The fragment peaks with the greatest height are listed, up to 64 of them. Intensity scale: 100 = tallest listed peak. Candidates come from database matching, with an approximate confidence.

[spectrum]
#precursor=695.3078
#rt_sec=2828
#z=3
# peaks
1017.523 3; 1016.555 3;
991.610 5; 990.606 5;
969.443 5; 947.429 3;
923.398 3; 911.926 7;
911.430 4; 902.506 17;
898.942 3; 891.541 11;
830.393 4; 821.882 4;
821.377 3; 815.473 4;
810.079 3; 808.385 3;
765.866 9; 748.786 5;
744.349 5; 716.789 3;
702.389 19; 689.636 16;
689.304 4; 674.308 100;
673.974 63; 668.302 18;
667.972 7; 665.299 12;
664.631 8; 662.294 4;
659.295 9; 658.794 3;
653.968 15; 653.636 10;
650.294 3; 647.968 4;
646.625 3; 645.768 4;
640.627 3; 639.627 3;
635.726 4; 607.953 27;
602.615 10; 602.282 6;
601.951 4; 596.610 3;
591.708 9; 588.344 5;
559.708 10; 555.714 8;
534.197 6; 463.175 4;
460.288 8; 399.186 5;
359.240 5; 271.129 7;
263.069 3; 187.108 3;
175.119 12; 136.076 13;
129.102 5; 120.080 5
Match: M(+15.99)DYQTLFNDSINQTLAR + a calcium ion in place of two protons (+37.947 Da) (site open) (90%)
Measured neutral mass: 2082.902 Da
Fragment assignments:
* 120.080 = imm F
* 136.076 = imm Y
* 175.119 = y(1)
* 263.069 = b(2)
* 359.240 = y(3)
* 460.288 = y(4)
* 588.344 = y(5)
* 607.953 = y(15)^3+
* 658.794 = y(11)^2+
* 673.974 = prec-64^3+
* 674.308 = prec-64^3+ iso1
* 689.304 = prec-18^3+
* 689.636 = prec-17^3+
* 702.389 = y(6)
* 765.866 = y(13)^2+
* 815.473 = y(7)
* 821.377 = y(14)-17^2+
* 821.882 = y(14)-17^2+ iso1
* 902.506 = y(8)
* 911.430 = y(15)^2+
* 911.926 = y(15)^2+ iso1

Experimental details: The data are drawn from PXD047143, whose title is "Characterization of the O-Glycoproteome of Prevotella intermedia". The origin of the sample is Prevotella intermedia ATCC 25611 = DSM 20706. Sample conditions: strain: ATCC 25611. Proteolysis: trypsin. Instrument for these spectra: Orbitrap Fusion Lumos.